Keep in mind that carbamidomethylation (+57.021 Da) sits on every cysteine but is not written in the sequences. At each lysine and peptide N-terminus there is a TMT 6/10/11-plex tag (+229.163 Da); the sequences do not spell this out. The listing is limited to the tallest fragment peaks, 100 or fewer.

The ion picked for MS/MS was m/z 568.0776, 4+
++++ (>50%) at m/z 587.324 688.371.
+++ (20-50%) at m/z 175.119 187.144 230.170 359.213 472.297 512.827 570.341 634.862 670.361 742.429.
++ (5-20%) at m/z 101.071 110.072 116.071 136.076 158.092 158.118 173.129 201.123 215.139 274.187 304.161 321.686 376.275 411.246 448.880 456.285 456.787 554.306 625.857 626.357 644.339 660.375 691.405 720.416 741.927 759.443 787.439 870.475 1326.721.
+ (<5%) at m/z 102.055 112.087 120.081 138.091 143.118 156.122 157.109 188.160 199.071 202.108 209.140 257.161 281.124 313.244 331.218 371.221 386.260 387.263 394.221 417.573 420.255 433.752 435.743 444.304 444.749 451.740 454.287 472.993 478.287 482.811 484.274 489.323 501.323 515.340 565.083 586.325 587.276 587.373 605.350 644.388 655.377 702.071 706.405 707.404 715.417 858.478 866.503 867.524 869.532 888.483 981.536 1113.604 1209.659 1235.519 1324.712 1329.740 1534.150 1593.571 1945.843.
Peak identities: E immonium = 102.06 | H immonium = 110.07 | R-NH3 immonium = 112.09 | y1-H2O = 157.11 | y1-NH3 = 158.09 | internal TV-CO = 173.13 | y1 = 175.12 | internal TL-CO = 187.14 | internal TV = 201.12 | internal TL = 215.14 | cleaved tag = 230.17 | y2-NH3 = 257.16 | y2 = 274.19 | internal E[+14.0157]H = 281.12 | a1 = 331.22 | b1 = 359.21 | y3-NH3 = 394.22 | y3 = 411.25 | a2 = 444.30 | b2-H2O = 454.29 | y5++ = 456.29 | b2 = 472.30 | internal KE[+14.0157] = 501.32 | y6++ = 512.83 | y4 = 554.31 | y7++ = 570.34 | b3 = 587.32 | y8-H2O++ = 625.86 | y8-H2O++ M+1 = 626.36 | y8++ = 634.86 | a4 = 660.38 | b4-H2O = 670.36 | b4 = 688.37 | y9++ = 691.41 | internal EDIK = 715.42 | y10++ = 741.93 | y10++ M+1 = 742.43 | a5 = 759.44 | b5 = 787.44 | b6-H2O = 870.48 | b6 = 888.48
Likeliest peptide: ELDTVTLEDIKE[+14.0157]HVR
Confidence in the match: 90%
Modified residues: methylation on E12
Theoretical neutral mass: 2268.2731 Da
Explained intensity: 79%
Bond coverage: 14 of 14
Protein match: 26S proteasome non-ATPase regulatory subunit 3 (Psmd3, P14685)
Precursor neutral mass: 2268.281 Da
Order not fixed by the main ion series: none

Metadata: Sample origin: Mus musculus. Sample details: strain: C57BL/6 background; material: tibialis anterior muscle; health: mixed: healthy and Duchenne muscular dystrophy models; multiplexed genotypes: wild type, mdx, mdx52 (3 mice each); fraction: IEF fraction 66. The protein sample was treated with trypsin for digestion. Spectra were acquired by HCD fragmentation; the instrument was Q Exactive.